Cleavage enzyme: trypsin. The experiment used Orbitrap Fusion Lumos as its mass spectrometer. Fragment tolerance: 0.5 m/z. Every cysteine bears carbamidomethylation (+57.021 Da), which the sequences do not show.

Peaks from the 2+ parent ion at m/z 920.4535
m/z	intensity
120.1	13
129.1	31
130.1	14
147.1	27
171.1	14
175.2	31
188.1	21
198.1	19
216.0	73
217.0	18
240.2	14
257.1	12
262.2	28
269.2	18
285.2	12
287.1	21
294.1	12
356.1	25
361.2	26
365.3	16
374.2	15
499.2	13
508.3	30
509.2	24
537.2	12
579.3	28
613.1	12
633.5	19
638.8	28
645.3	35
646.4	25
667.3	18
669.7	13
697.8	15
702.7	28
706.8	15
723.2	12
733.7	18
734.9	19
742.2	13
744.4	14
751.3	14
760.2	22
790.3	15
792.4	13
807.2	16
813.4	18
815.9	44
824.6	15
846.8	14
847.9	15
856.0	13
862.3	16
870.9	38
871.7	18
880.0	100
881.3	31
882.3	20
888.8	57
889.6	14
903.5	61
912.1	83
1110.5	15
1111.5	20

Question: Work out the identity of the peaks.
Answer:
147.1,y(1) +K
262.2,y(2) +D
361.2,y(3) +V
508.3,y(4) +F
645.3,y(5) +H
744.4,y(6) +V
1110.5,y(9) +TQH
216.0,b(2) +NT
287.1,b(3) +A
374.2,b(4) +S
129.1,y(1)-H2O
198.1,b(2)-H2O
356.1,b(4)-H2O
813.4,b(8)-H2O
188.1,a(2)
120.1,imm(F)

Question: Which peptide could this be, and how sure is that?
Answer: NTASEQVTQHVHFVDK [high]